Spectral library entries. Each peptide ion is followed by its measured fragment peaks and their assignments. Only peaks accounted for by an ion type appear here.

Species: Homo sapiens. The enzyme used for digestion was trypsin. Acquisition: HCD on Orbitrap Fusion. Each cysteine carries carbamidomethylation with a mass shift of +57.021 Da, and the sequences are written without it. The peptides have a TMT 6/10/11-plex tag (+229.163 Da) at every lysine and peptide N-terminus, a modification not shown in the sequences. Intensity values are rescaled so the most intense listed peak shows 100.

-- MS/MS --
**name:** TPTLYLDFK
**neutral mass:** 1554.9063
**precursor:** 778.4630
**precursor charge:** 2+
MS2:
120.081 = 9 immonium F
136.076 = 12 immonium Y
230.170 = 90 cleaved tag
303.223 = 42 a1
331.218 = 100 b1
376.276 = 38 y1
523.344 = 91 y2
529.319 = 9 b3
614.409 = 9 a4
638.372 = 30 y3
642.403 = 24 b4
751.455 = 27 y4
769.455 = 24 p-H2O²⁺
805.467 = 19 b5
914.518 = 32 y5
1027.604 = 13 y6
1033.578 = 58 b7
1225.704 = 99 y8
Conf.: almost certain

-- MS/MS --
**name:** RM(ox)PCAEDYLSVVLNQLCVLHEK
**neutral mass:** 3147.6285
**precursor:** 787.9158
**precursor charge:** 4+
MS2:
321.692 = 35 y3²⁺
376.276 = 39 y1
505.318 = 61 y2
507.784 = 13 y6²⁺
553.252 = 36 b7²⁺
634.785 = 21 b8²⁺
642.378 = 100 y3
685.377 = 16 y9²⁺
685.879 = 17 y9²⁺ M+1
691.324 = 18 b9²⁺
725.835 = 22 b10-H2O²⁺
734.842 = 35 b10²⁺
741.919 = 21 y10²⁺
755.462 = 62 y4
771.915 = 76 p-CH4SO⁴⁺
772.166 = 87 p-CH4SO⁴⁺ M+1
772.416 = 90 p-CH4SO⁴⁺ M+2
775.370 = 30 b11-H2O²⁺
784.374 = 54 b11²⁺
791.453 = 20 y11²⁺
833.911 = 71 b12²⁺
854.532 = 26 y5
884.502 = 21 y13²⁺
890.454 = 29 b13²⁺
947.475 = 19 b14²⁺
1011.503 = 17 b15²⁺
1014.562 = 56 y6
1127.646 = 23 y7
Conf.: almost certain

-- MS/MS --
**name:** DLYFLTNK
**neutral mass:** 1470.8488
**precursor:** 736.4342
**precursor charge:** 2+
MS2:
120.081 = 6 immonium F
230.170 = 100 cleaved tag
345.197 = 81 b1
376.275 = 44 y1
430.286 = 25 a2
458.281 = 59 b2
490.318 = 35 y2
591.367 = 72 y3
593.353 = 19 a3
621.345 = 84 b3
704.451 = 60 y4
727.426 = 18 p-H2O²⁺
727.921 = 35 p-NH3²⁺
740.419 = 19 a4
768.413 = 71 b4
851.519 = 74 y5
853.503 = 11 a5
881.498 = 52 b5
964.536 = 6 b6-H2O
982.546 = 24 b6
1014.582 = 49 y6
1096.588 = 13 b7
1127.667 = 32 y7
Conf.: almost certain

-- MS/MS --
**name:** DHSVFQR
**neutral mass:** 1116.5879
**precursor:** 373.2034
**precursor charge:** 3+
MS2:
110.071 = 63 immonium H
120.081 = 36 immonium F
158.092 = 8 y1-NH3
175.119 = 47 y1
230.170 = 11 cleaved tag
232.626 = 8 b2-H2O²⁺
241.632 = 52 b2²⁺
276.142 = 19 b3-H2O²⁺
285.148 = 17 b3²⁺
286.151 = 23 y2-NH3
303.177 = 26 y2
345.197 = 99 b1
433.219 = 14 y3-NH3
450.246 = 100 y3
454.261 = 25 a2
464.246 = 6 b2-H2O
482.256 = 54 b2
541.293 = 8 a3
549.314 = 33 y4
551.277 = 15 b3-H2O
569.288 = 19 b3
618.336 = 4 y5-H2O
636.347 = 28 y5
Conf.: almost certain

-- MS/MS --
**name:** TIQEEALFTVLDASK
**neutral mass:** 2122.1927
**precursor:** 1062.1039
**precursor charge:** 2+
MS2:
230.170 = 70 cleaved tag
331.218 = 40 b1
376.275 = 37 y1
416.307 = 13 a2
444.302 = 42 b2
463.308 = 32 y2
534.345 = 100 y3
572.361 = 33 b3
649.373 = 30 y4
673.408 = 13 a4
701.404 = 33 b4
762.456 = 42 y5
802.450 = 10 a5
830.447 = 54 b5
861.525 = 24 y6
901.484 = 70 b6
962.572 = 48 y7
1014.567 = 68 b7
1053.100 = 32 p-H2O²⁺
1109.641 = 47 y8
1161.635 = 38 b8
1222.723 = 21 y9
1244.678 = 13 b9-H2O
1262.678 = 21 b9
1293.762 = 28 y10
1343.746 = 17 b10-H2O
1344.745 = 17 b10-H2O M+1
1422.801 = 18 y11
1474.843 = 13 b11
1551.846 = 16 y12
1589.864 = 34 b12
1679.909 = 18 y13
Conf.: almost certain

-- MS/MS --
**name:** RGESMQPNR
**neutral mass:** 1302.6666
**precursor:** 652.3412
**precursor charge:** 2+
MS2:
112.087 = 2 immonium R-NH3
175.119 = 11 y1
230.170 = 3 cleaved tag
272.135 = 2 y2-NH3
369.188 = 6 y3-NH3
386.215 = 3 y3
386.271 = 5 b1
459.736 = 5 b6²⁺
572.337 = 4 b3
643.334 = 17 p-H2O²⁺
643.829 = 100 p-NH3²⁺
732.346 = 6 y6
790.407 = 2 b5
918.410 = 10 y8
1101.567 = 3 a8
1112.530 = 2 b8-NH3
1129.555 = 11 b8
Conf.: almost certain